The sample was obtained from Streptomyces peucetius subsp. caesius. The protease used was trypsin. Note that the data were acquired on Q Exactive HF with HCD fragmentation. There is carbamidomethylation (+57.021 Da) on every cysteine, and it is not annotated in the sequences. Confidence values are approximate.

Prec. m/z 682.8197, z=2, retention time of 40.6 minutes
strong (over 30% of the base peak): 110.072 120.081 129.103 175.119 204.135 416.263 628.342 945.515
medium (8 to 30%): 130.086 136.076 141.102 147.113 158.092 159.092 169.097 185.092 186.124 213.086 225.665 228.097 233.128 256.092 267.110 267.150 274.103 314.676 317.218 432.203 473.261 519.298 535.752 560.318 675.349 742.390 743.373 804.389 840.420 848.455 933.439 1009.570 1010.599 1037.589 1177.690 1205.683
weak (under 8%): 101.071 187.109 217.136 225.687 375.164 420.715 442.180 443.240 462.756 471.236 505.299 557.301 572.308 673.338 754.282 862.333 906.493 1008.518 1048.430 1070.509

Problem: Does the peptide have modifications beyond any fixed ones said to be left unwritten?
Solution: No.

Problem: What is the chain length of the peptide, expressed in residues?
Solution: The peptide has 11 residues.

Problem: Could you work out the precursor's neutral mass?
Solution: The value is 1363.625 Da, the product of (m/z − 1.00728) and 2.

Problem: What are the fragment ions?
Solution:
110.072 → immonium H
120.081 → immonium F
129.103 → y1-H2O
130.086 → y1-NH3
147.113 → y1
159.092 → immonium W
186.124 → y2-H2O
187.109 → y2-NH3
204.135 → y2
267.150 → a2
317.218 → y3
432.203 → b3
535.752 → y9++
560.318 → y5
675.349 → y6
804.389 → y7
862.333 → b7
933.439 → y8
1048.430 → b8
1070.509 → y9

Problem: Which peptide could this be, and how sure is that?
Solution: FFHEEDGWIGK
Estimated probability: 0.99
Competing matches: none found
Likely interfering peptide: YGIHVRPTLPAPDPDAAVR (3+, m/z 682.37): y1 175.119, y4 416.263, b4 471.236, y6 628.342, y7 743.373, y8 840.420, y10 1008.518, b9 1037.589, b11 1205.683